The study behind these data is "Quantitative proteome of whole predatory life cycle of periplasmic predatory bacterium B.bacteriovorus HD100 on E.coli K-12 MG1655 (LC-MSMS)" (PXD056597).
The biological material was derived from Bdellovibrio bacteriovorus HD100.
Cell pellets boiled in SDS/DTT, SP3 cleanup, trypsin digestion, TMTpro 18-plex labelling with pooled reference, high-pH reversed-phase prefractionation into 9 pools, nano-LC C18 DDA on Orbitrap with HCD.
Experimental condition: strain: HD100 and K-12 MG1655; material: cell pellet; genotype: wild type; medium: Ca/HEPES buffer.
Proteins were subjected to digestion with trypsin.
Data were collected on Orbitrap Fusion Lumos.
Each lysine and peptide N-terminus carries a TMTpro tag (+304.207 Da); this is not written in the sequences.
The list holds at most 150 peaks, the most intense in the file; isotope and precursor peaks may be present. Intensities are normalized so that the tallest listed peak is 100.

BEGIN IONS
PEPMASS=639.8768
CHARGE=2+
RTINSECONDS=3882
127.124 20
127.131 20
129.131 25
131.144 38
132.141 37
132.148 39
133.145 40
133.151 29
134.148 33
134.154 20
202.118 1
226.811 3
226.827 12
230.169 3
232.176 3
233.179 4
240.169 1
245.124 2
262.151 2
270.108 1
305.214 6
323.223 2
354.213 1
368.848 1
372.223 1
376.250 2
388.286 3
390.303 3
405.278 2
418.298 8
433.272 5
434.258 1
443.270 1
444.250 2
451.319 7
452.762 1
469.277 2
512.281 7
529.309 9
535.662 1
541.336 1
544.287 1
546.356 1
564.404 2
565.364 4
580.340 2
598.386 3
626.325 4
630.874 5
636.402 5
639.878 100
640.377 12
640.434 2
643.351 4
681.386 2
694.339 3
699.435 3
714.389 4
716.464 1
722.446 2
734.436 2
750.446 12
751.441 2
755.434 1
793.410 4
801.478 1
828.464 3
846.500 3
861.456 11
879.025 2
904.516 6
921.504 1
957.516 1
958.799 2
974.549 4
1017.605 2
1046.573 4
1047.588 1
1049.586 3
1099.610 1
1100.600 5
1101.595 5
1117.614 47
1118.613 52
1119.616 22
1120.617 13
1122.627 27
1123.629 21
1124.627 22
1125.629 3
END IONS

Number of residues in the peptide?
Residues: 9.

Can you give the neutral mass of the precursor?
1277.739 Da, found by subtracting 1.00728 from the m/z and multiplying the difference by 2.

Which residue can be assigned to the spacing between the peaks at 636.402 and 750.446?
Between the peaks lies a gap of 114.044, matching asparagine (N), for which the residue mass is 114.043.

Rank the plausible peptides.
1) LFANPGISR (confident)

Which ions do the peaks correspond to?
127.124 reporter, 127.131 reporter, 129.131 reporter, 131.144 reporter, 132.141 reporter, 132.148 reporter, 133.145 reporter, 133.151 reporter, 134.148 reporter, 134.154 reporter, 245.124 y2-NH3, 262.151 y2, 305.214 intact tag, 390.303 a1, 418.298 b1, 512.281 y5-NH3, 529.309 y5, 565.364 b2, 626.325 y6-NH3, 630.874 precursor-H2O++, 636.402 b3, 639.878 precursor++, 640.377 precursor++ M+1, 643.351 y6, 714.389 y7, 722.446 a4, 750.446 b4, 861.456 y8, 904.516 b6, 1017.605 b7

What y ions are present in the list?
y2, y5, y6, y7 and y8.

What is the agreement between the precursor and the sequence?
The calculated m/z is 639.8781, so the error is -2.0 ppm.

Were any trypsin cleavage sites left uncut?
No.

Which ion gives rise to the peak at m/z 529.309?
The ion y5 accounts for m/z 529.309: the last 5 residues (PGISR), charge 1+.